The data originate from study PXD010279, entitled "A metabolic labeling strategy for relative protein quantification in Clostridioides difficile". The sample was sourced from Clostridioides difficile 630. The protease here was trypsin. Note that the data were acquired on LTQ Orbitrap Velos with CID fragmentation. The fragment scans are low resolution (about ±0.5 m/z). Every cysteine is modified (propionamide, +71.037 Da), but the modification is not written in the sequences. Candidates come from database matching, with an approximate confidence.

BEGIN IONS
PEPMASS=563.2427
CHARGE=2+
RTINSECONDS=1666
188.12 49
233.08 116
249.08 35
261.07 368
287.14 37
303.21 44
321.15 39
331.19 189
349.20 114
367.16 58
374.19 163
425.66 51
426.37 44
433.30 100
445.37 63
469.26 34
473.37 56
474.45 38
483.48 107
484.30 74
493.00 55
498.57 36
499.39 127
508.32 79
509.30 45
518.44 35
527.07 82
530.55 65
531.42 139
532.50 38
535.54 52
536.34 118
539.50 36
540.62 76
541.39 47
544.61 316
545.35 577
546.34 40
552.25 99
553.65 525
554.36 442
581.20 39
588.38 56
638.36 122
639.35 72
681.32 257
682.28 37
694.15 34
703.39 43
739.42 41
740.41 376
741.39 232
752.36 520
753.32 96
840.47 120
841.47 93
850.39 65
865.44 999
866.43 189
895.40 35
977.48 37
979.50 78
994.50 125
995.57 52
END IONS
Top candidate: MELAEM[Oxidation]EEK - 0.99
PTMs: oxidation on M6
Chemical formula: C45H76N10O19S2
Monoisotopic mass: 1124.4730 Da
Explained intensity: 45%
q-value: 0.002
Peak identities:
865.44,y7
752.36,y6
554.36,precursor-H2O++
261.07,b2
681.32,y5
866.43,y7 isotope
374.19,b3
994.50,y8
233.08,a2
433.30,y7++
552.25,y4
753.32,y6 isotope
979.50,b8
850.39,b7
445.37,b4
995.57,y8 isotope
703.39,b6-H2O
977.48,y8-NH3
682.28,y5 isotope